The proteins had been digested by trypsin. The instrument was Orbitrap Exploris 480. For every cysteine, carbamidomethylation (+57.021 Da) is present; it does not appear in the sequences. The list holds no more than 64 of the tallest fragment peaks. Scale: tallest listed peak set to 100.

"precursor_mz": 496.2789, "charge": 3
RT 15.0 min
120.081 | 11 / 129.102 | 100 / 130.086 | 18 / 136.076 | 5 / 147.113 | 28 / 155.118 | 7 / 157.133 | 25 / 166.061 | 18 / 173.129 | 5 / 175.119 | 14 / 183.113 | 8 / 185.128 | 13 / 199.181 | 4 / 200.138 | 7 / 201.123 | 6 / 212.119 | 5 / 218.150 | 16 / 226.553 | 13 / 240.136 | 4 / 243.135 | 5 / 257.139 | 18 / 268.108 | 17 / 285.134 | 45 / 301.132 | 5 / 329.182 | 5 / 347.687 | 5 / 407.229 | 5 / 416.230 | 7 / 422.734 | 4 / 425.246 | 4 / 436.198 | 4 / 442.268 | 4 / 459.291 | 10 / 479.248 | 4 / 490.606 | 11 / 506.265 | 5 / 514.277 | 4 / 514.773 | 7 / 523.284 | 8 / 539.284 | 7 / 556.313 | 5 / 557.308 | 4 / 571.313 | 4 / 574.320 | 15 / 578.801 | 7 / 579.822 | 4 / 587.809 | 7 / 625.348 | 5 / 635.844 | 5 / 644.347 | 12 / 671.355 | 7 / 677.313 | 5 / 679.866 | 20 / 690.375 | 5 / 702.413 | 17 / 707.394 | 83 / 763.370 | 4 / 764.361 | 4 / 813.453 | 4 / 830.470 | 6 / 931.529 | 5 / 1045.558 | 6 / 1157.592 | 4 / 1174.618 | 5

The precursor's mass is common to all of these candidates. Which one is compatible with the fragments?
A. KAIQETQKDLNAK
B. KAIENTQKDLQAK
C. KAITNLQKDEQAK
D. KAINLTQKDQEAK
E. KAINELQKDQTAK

Answer: B
Matched b and y ion counts: 7 for A, 19 for B, 8 for C, 7 for D and 10 for E.

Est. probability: 99%
Marked peaks:
147.113: y1
218.150: y2
459.291: y4
574.320: y5
702.413: y6
830.470: y7
931.529: y8
1045.558: y9
523.284: y9^2+
1174.618: y10
587.809: y10^2+
644.347: y11^2+
679.866: y12^2+
200.138: b2
442.268: b4
556.313: b5
329.182: b6^2+
514.773: b9^2+
571.313: b10^2+
129.102: y1-H2O
130.086: y1-NH3
201.123: y2-NH3
813.453: y7-NH3
407.229: y7-NH3^2+
514.277: y9-H2O^2+
578.801: y10-H2O^2+
671.355: y12-NH3^2+
183.113: b2-NH3
539.284: b5-NH3
490.606: parent-NH3^3+